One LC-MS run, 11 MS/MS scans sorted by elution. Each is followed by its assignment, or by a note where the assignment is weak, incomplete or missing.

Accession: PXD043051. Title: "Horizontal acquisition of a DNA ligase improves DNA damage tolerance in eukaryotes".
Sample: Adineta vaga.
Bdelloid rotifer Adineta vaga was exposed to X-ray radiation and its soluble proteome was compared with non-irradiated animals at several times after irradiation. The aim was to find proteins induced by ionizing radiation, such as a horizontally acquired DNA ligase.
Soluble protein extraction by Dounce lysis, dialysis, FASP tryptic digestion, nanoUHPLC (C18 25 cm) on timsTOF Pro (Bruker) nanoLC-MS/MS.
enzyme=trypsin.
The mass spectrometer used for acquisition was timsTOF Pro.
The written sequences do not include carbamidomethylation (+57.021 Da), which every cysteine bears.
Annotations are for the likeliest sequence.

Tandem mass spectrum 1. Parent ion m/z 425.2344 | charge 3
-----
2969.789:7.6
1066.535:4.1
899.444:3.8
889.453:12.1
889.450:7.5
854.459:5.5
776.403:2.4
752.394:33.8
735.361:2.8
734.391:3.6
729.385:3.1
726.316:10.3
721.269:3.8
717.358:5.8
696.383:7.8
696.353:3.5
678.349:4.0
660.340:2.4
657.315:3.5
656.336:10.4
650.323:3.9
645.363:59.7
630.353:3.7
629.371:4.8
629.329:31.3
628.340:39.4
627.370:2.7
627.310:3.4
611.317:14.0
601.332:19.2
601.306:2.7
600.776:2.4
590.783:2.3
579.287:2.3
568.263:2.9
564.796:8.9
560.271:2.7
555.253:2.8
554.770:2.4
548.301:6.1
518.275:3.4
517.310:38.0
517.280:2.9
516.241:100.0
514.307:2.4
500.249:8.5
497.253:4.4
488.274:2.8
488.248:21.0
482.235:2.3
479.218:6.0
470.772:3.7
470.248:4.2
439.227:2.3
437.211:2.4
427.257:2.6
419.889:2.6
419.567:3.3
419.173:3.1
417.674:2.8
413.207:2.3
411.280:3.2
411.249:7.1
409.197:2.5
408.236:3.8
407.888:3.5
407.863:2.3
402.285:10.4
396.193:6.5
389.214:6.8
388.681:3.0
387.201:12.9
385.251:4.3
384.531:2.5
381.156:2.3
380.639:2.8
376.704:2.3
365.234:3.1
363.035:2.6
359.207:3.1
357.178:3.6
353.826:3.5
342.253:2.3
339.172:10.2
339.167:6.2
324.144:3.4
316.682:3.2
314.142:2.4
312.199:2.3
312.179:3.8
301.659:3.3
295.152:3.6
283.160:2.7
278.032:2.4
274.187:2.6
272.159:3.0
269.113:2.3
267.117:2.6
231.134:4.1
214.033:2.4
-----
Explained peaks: 516.24: b4 | 645.36: y5 | 628.34: y5-NH3 | 517.31: y4 | 629.33: b5 | 488.25: a4 | 601.33: a5 | 611.32: b5-H2O | 387.20: b3 | 402.29: y3 | 500.25: y8-NH3^2 | 385.25: y3-NH3 | 357.18: internal-IQD | 359.21: a3
Hits:
1. TREEIQDVRK (0.90)
Calculated monoisotopic mass: 1272.6786 Da
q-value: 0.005
Neutral mass: 1272.681 Da

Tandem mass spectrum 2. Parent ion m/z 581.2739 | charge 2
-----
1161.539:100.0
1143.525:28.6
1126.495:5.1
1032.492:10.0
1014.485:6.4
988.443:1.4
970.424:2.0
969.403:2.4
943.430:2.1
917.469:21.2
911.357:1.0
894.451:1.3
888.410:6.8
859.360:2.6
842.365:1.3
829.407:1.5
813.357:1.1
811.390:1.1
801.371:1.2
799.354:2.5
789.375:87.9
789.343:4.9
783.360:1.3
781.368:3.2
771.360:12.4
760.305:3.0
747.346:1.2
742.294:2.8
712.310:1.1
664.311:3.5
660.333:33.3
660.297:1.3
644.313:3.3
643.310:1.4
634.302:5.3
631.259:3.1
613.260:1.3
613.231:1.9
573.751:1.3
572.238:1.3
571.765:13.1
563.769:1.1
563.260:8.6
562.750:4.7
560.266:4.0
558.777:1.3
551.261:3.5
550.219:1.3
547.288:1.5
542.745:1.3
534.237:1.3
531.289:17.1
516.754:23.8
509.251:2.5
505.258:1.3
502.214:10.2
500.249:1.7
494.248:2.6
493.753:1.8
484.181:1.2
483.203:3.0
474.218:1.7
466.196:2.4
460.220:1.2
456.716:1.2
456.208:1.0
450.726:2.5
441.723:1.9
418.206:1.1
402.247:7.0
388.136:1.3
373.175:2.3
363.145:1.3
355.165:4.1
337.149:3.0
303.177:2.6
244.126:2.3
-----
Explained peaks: 1161.54: precursor | 789.38: y6 | 660.33: y5 | 917.47: y7 | 531.29: y4 | 771.36: y6-H2O | 502.21: b4 | 355.17: b3-H2O | 631.26: b5 | 450.73: y7-NH3^2 | 373.18: b3 | 474.22: a4 | 643.31: y5-NH3 | 418.21: y3
Hits:
1. DEKEEINER (0.75)
2. EDKEEINER (0.05)
These differ by one swap of neighbours.
Neutral mass: 1160.533 Da

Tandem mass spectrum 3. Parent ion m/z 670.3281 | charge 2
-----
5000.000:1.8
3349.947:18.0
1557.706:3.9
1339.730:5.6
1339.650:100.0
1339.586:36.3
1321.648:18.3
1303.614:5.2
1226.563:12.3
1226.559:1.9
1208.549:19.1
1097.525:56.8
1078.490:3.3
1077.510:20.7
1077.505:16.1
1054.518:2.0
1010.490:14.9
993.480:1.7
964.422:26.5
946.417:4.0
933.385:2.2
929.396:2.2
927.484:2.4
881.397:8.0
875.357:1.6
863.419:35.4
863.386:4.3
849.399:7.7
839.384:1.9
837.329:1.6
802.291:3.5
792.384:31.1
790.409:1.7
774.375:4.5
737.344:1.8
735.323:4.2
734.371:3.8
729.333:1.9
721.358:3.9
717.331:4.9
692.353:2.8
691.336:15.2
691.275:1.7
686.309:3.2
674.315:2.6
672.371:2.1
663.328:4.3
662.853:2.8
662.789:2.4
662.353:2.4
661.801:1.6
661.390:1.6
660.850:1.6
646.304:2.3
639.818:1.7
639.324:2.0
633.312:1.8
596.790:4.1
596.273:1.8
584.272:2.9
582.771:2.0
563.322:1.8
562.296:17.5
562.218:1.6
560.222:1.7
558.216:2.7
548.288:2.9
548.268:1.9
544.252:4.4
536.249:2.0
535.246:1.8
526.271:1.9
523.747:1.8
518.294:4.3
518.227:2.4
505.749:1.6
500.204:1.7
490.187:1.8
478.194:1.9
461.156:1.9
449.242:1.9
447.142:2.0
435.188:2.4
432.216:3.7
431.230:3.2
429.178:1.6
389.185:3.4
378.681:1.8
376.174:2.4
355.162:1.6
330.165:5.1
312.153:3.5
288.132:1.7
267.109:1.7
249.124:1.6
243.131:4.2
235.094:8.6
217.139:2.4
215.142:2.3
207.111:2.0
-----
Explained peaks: 1339.65: precursor | 1097.53: y10 | 863.42: y8 | 792.38: y7 | 1208.55: y11-H2O | 562.30: y5 | 691.34: y6 | 1010.49: y9 | 1226.56: y11 | 330.17: b3 | 774.38: y7-H2O | 243.13: b2 | 432.22: y8^2 | 312.15: b3-H2O | 674.32: y6-NH3 | 435.19: internal-ESFA | 215.14: a2 | 548.27: b5 | 505.75: y9^2
Hits:
1. LESFATEGSDRK (0.99)
Calculated monoisotopic mass: 1338.6416 Da
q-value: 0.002
Neutral mass: 1338.642 Da

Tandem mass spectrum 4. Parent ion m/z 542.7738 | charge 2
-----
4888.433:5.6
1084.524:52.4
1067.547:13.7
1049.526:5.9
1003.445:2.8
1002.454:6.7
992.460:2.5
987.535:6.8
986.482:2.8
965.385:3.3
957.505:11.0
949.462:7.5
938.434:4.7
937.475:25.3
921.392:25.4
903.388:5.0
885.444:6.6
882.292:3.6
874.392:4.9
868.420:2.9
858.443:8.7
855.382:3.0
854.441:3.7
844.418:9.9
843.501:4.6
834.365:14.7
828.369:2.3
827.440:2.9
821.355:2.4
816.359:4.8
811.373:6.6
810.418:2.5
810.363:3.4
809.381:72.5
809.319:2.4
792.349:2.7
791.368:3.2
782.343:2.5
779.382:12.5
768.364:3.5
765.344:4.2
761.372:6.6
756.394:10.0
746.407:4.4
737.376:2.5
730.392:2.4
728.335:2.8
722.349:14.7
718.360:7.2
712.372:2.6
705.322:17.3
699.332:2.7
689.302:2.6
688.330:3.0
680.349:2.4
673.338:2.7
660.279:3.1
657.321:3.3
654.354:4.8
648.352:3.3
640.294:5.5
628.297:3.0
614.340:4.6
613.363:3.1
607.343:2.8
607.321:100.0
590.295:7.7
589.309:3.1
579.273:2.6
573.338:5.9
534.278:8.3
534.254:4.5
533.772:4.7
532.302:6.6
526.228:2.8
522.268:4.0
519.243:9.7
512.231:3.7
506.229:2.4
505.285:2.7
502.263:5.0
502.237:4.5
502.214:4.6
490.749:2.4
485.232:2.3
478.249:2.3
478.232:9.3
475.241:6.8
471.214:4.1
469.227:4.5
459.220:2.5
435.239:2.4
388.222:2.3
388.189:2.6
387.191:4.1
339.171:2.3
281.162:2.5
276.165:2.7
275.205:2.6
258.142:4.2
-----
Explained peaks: 607.32: y5 | 809.38: b7 | 937.48: y8 | 705.32: y6-NH3 | 722.35: y6 | 478.23: b4 | 590.30: y5-NH3 | 533.77: precursor-H2O^2 | 534.25: precursor-NH3^2 | 791.37: b7-H2O | 589.31: y5-H2O | 276.17: y2 | 792.35: b7-NH3
Hits:
1. FKSDPSFTR (0.75)
Neutral mass: 1083.533 Da

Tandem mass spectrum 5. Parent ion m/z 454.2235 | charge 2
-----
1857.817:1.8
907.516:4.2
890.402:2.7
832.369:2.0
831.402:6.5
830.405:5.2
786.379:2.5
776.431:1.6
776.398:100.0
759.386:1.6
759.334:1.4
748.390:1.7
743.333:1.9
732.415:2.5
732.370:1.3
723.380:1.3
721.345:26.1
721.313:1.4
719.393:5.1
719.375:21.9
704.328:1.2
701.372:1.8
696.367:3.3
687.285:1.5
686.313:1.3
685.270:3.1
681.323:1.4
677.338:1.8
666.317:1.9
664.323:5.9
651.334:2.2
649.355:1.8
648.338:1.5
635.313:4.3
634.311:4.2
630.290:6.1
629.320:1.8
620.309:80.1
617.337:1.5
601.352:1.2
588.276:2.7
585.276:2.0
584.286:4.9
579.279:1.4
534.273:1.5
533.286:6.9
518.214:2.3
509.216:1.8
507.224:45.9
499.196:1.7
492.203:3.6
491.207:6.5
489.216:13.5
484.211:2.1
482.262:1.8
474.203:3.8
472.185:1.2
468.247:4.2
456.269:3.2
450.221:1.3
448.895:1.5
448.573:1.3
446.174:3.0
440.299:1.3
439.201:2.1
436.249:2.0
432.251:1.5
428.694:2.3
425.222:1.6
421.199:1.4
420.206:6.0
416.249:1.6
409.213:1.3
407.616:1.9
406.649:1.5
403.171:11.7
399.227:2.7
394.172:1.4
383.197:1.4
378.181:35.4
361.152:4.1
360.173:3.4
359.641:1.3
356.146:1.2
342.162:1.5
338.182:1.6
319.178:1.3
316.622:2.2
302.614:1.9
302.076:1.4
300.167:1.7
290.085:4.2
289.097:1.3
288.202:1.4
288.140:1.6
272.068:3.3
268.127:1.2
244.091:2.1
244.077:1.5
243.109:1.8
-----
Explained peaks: 776.40: y7 | 620.31: y5 | 507.22: y4 | 378.18: y3 | 719.38: y6 | 489.22: y4-H2O | 361.15: y3-NH3 | 474.20: internal-IECA | 360.17: y3-H2O | 399.23: internal-GVIE | 701.37: y6-H2O | 288.14: b3
Hits:
1. MGVIECAK (0.90)
Calculated monoisotopic mass: 906.4303 Da
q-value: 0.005
Neutral mass: 906.432 Da

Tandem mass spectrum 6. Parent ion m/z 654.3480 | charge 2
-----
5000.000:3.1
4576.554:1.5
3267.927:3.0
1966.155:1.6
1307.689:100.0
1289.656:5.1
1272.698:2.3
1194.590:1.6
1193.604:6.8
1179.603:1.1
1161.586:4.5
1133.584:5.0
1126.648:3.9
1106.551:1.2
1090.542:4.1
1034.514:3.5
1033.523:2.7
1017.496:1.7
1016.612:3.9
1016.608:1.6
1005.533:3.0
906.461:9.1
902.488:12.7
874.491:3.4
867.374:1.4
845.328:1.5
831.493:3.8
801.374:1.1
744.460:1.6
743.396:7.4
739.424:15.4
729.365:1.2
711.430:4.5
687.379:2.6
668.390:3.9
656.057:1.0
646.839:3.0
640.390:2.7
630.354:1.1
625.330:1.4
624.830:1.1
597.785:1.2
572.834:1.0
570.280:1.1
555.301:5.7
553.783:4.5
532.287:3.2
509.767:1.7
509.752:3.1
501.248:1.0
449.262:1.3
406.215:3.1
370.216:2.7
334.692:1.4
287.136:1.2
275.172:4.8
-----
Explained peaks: 1307.69: precursor | 739.42: b7 | 902.49: b8 | 555.30: b5 | 1133.58: a11 | 275.17: y3 | 1161.59: b11 | 711.43: a7 | 1090.54: b10 | 668.39: b6 | 874.49: a8 | 406.22: y4 | 1005.53: a9 | 1033.52: b9 | 370.22: b7^2 | 640.39: a6 | 334.69: b6^2
Hits:
1. RANVNLAYMGAK (0.95)
Calculated monoisotopic mass: 1306.6816 Da
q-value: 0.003
Neutral mass: 1306.681 Da

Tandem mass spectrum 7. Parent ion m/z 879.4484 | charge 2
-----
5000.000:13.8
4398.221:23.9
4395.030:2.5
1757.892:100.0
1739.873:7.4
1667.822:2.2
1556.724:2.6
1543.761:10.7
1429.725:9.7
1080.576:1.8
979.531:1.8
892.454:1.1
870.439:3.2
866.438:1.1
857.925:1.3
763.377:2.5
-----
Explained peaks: 1757.89: precursor | 1543.76: y14 | 1429.73: y13 | 870.44: precursor-H2O^2 | 763.38: y14-H2O^2 | 1080.58: y10 | 979.53: y9
Hits:
1. TLNPDHTVTTTTTIDK (0.90)
Calculated monoisotopic mass: 1756.8843 Da
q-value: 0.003
Neutral mass: 1756.882 Da

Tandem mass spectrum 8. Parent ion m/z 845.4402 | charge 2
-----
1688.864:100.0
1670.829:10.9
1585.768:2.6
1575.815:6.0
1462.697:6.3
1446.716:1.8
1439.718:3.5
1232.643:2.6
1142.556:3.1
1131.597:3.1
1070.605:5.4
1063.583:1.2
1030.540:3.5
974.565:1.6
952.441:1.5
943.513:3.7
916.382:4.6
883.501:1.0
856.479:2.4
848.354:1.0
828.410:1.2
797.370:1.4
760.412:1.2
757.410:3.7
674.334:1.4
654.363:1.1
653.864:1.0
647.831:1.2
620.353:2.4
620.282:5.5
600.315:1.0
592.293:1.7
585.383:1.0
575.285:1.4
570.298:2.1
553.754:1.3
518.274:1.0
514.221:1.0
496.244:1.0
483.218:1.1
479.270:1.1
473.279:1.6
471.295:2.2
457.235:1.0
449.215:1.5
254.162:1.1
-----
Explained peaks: 1575.82: y15 | 620.28: b6 | 1070.61: y10 | 471.30: y4 | 1446.72: b14 | 553.75: b11^2 | 483.22: b5 | 654.36: y12^2 M+1 | 653.86: y12^2
Hits:
1. NGPDVHPGANFIINPK (0.85)
Calculated monoisotopic mass: 1688.8635 Da
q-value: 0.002
Neutral mass: 1688.866 Da

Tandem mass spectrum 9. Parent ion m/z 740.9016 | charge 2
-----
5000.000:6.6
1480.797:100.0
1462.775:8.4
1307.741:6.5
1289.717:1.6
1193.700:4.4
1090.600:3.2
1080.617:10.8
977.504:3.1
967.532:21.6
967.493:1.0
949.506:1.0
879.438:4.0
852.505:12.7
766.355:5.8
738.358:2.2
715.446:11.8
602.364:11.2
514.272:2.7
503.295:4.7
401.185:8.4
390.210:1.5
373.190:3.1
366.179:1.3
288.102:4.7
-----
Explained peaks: 1480.80: precursor | 967.53: y7 | 1080.62: y8 | 401.19: b3 | 1307.74: y10 | 288.10: b2 | 1193.70: y9 | 373.19: a3 | 514.27: b4 | 1289.72: y10-H2O | 949.51: y7-H2O
Hits:
1. [Acetyl]-MNLLM[Oxidation]QRFITR (0.55)
Neutral mass: 1479.789 Da

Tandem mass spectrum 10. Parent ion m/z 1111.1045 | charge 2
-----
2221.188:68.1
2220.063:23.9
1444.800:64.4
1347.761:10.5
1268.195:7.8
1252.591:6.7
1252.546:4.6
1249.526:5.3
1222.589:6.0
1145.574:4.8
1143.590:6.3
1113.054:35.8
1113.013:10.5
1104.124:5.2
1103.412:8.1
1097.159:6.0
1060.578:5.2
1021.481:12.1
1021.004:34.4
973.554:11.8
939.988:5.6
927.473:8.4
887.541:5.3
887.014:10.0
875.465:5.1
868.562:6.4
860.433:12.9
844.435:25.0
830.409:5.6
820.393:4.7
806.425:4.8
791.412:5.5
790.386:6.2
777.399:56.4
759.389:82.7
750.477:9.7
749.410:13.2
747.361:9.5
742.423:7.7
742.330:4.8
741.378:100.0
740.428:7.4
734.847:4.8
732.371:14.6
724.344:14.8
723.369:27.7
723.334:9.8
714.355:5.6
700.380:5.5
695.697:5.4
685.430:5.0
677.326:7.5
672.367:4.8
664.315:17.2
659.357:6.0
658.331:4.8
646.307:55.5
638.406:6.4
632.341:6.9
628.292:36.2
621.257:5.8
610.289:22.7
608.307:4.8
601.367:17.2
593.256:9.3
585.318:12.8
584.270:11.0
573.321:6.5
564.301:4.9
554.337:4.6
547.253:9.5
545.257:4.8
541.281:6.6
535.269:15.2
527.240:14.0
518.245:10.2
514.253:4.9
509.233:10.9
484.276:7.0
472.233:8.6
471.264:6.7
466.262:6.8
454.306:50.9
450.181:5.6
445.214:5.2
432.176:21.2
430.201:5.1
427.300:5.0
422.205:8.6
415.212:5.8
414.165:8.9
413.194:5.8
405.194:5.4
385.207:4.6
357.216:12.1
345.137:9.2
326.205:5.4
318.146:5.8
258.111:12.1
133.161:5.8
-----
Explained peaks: 759.39: b8-H2O | 2221.19: precursor | 1444.80: y14 | 777.40: b8 | 646.31: b7-H2O | 454.31: y4 | 432.18: b5-H2O | 601.37: y5 | 664.32: b7 | 258.11: b3-H2O | 973.55: y9 | 1347.76: y13 | 345.14: b4-H2O | 1143.59: b12-H2O | 450.18: b5 | 545.26: b6-H2O | 385.21: internal-LPSS
Hits:
1. SSTSSITLPSSISSTALFPPLK (0.90)
Calculated monoisotopic mass: 2220.1889 Da
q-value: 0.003
Neutral mass: 2220.194 Da

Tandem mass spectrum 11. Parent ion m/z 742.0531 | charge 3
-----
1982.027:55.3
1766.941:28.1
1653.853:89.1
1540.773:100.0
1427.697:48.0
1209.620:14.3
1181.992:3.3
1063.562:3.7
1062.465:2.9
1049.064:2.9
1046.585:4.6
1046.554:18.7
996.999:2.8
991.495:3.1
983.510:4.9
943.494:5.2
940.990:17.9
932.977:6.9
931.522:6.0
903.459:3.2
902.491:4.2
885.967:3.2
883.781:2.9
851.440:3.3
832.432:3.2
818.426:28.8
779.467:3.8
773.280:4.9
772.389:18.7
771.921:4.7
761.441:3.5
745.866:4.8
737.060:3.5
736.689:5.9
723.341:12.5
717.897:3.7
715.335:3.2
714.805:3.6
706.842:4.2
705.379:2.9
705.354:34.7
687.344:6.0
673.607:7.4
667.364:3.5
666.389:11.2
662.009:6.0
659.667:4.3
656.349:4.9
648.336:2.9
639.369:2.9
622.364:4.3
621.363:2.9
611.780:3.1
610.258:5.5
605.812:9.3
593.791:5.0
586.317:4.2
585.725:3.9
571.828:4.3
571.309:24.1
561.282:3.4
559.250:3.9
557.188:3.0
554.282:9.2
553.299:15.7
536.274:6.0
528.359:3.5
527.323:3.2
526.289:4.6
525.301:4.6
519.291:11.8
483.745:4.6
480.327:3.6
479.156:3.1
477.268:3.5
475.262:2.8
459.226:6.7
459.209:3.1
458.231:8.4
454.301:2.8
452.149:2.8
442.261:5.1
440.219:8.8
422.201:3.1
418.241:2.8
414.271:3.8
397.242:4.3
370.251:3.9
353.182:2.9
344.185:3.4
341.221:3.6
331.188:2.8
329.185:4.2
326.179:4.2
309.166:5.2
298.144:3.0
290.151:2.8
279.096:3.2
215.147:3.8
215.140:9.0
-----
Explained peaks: 1540.77: y13 | 1653.85: y14 | 1982.03: y17 | 818.43: y14-H2O^2 | 1766.94: y15 | 571.31: b5 | 940.99: y16^2 | 553.30: b5-H2O | 666.39: b6-H2O | 554.28: b5-NH3 | 215.14: a2 | 440.22: b4-H2O | 458.23: b4 | 745.87: b13-H2O^2 | 329.19: internal-LTN | 326.18: b3-H2O | 341.22: internal-NLL | 667.36: b6-NH3 | 344.19: b3
Hits:
1. ELTNLLSAM[Oxidation]YERAGIRDQK (0.90)
Calculated monoisotopic mass: 2223.1318 Da
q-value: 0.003
Neutral mass: 2223.137 Da